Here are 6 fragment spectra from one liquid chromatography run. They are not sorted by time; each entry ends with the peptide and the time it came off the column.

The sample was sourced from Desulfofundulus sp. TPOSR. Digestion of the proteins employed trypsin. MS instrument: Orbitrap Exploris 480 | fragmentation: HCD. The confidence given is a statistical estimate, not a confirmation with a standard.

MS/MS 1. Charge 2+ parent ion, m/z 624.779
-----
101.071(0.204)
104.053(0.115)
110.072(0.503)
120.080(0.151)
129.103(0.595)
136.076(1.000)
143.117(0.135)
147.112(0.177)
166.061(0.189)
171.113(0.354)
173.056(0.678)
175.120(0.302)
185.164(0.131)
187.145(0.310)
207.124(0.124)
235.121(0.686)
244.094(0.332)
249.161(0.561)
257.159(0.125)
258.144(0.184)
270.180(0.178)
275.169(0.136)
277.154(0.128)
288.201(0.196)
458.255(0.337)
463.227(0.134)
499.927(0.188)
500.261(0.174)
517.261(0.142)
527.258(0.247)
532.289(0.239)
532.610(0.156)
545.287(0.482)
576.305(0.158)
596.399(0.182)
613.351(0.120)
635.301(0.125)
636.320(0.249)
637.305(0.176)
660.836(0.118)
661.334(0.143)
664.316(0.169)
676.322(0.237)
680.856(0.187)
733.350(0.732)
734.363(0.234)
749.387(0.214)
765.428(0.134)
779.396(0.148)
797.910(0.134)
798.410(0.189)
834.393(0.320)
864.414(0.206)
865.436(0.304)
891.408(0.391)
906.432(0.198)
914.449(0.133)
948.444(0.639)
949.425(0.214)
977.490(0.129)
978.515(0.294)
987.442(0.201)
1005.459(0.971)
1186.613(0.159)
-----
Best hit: DGAGGGTGMSPWR
Estimated confidence: 0.99
Peak assignments: 175.120 y(1)+ | 458.255 y(3)+ | 545.287 y(4)+ | 676.322 y(5)+ | 733.350 y(6)+ | 834.393 y(7)+ | 891.408 y(8)+ | 948.444 y(9)+ | 1005.459 y(10)+ | 173.056 b(2)+ | 244.094 b(3)+ | 987.442 y(10)-H2O+ | 104.053 immonium M
Recorded at 22.5 min

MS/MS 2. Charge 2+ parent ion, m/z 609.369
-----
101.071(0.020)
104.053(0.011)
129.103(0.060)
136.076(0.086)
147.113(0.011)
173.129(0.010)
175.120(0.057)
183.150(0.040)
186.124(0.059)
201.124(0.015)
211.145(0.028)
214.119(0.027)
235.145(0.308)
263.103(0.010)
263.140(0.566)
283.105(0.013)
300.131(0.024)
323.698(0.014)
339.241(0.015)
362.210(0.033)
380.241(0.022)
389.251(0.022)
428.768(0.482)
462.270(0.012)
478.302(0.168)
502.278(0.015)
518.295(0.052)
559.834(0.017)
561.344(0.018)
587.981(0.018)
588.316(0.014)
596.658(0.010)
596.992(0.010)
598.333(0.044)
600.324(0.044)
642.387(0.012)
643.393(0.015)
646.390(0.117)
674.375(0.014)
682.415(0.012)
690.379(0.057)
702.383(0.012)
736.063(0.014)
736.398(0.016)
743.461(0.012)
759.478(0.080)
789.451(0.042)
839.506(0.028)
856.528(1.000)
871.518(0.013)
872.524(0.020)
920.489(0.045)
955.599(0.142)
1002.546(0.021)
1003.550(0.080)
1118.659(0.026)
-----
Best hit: VYVPLKETIR
Estimated confidence: 0.99
Peak assignments: 175.120 y(1)+ | 389.251 y(3)+ | 518.295 y(4)+ | 646.390 y(5)+ | 323.698 y(5)++ | 759.478 y(6)+ | 380.241 y(6)++ | 856.528 y(7)+ | 428.768 y(7)++ | 955.599 y(8)+ | 478.302 y(8)++ | 1118.659 y(9)+ | 559.834 y(9)++ | 263.140 b(2)+ | 362.210 b(3)+ | 839.506 y(7)-NH3+ | 235.145 a(2)+ | 183.150 internal PL-CO | 211.145 internal PL | 339.241 internal PLK | 682.415 internal PLKETI | 136.076 immonium Y
Recorded at 20.2 min

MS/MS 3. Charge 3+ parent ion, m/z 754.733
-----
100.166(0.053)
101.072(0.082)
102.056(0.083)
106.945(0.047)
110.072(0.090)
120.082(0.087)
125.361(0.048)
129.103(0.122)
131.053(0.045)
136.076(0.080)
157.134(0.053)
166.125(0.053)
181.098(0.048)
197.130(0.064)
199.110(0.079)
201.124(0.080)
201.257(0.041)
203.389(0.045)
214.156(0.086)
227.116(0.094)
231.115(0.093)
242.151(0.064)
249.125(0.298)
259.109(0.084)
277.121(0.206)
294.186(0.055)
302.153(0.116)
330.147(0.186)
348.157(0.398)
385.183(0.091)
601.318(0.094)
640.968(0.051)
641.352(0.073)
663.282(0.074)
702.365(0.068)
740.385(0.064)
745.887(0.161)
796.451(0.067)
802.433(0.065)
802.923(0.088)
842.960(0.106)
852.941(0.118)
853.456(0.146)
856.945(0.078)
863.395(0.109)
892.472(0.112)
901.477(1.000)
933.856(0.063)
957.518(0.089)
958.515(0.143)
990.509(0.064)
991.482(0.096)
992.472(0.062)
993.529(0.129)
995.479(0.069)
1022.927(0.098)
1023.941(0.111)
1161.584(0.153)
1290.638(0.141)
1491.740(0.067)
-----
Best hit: EFALPTLSIEGLKSLYDTGHA
Estimated confidence: 0.99
Peak assignments: 227.116 y(2)+ | 385.183 y(4)+ | 663.282 y(6)+ | 863.395 y(8)+ | 991.482 y(9)+ | 1161.584 y(11)+ | 1290.638 y(12)+ | 702.365 y(13)++ | 745.887 y(14)++ | 802.433 y(15)++ | 852.941 y(16)++ | 901.477 y(17)++ | 993.529 y(19)++ | 277.121 b(2)+ | 348.157 b(3)+ | 892.472 y(17)-H2O++ | 259.109 b(2)-H2O+ | 330.147 b(3)-H2O+ | 102.056 a(1)+ | 249.125 a(2)+ | 181.098 internal PT-H2O | 199.110 internal PT | 201.124 internal LS | 641.352 internal PTLSIE | 110.072 immonium H | 120.082 immonium F | 136.076 immonium Y
Recorded at 47.6 min

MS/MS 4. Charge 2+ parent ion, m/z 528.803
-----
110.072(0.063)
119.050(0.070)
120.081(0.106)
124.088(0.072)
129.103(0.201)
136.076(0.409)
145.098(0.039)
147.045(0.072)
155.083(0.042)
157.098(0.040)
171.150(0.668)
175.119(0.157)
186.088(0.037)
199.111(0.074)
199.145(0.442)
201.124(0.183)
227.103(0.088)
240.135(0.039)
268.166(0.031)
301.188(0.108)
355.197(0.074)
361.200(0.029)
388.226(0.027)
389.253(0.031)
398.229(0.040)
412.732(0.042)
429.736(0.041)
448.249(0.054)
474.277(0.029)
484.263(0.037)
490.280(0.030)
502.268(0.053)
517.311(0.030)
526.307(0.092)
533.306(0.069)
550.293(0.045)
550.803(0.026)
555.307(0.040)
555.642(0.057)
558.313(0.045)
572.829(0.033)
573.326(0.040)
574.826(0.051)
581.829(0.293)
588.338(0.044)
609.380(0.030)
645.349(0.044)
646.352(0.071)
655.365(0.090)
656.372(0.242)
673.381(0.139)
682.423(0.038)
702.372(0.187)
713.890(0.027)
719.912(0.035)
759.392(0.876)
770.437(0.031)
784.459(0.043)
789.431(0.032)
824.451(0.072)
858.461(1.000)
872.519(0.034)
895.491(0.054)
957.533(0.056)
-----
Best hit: VVVGGGNIWR
Estimated confidence: 0.99
Peak assignments: 175.119 y(1)+ | 361.200 y(2)+ | 645.349 y(5)+ | 702.372 y(6)+ | 759.392 y(7)+ | 858.461 y(8)+ | 429.736 y(8)++ | 957.533 y(9)+ | 199.145 b(2)+ | 171.150 a(2)+ | 129.103 internal VG-CO | 157.098 internal VG
Recorded at 24.9 min

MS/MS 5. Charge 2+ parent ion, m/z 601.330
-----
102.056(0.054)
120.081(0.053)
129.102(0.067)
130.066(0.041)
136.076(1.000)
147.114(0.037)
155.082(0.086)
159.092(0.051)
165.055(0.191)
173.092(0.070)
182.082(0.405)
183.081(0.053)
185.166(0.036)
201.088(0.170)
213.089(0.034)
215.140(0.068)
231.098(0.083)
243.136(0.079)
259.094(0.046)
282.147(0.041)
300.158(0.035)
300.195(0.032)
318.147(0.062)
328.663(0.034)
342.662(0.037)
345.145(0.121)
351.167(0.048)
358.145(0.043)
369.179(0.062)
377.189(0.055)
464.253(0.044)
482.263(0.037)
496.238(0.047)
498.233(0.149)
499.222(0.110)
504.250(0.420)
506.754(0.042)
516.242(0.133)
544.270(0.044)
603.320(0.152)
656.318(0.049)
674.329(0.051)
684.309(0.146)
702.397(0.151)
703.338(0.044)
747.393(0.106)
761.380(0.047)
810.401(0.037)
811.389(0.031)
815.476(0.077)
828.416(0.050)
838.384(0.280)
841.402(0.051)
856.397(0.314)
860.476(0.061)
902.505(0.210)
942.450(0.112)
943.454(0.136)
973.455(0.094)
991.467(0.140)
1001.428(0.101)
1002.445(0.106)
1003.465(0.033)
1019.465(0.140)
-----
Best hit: EAVSLVVPMEK
Estimated confidence: 0.99
Peak assignments: 147.114 y(1)+ | 504.250 y(4)+ | 603.320 y(5)+ | 702.397 y(6)+ | 815.476 y(7)+ | 902.505 y(8)+ | 201.088 b(2)+ | 300.158 b(3)+ | 129.102 y(1)-H2O+ | 282.147 b(3)-H2O+ | 369.179 b(4)-H2O+ | 482.263 b(5)-H2O+ | 102.056 a(1)+ | 173.092 a(2)+ | 300.195 internal VSL | 358.145 internal PME
Recorded at 27.6 min

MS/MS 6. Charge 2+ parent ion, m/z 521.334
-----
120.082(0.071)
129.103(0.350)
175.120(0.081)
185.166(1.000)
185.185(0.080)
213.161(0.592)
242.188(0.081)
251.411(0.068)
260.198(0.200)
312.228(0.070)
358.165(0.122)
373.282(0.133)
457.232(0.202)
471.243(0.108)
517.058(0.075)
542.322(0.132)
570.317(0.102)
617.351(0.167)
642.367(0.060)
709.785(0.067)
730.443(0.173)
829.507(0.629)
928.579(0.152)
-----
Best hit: IVVLEDLKL
Estimated confidence: 0.99
Peak assignments: 260.198 y(2)+ | 373.282 y(3)+ | 617.351 y(5)+ | 730.443 y(6)+ | 829.507 y(7)+ | 928.579 y(8)+ | 213.161 b(2)+ | 312.228 b(3)+ | 242.188 y(2)-H2O+ | 185.166 a(2)+ | 358.165 internal LED | 457.232 internal VLED | 471.243 internal LEDL
Recorded at 39.5 min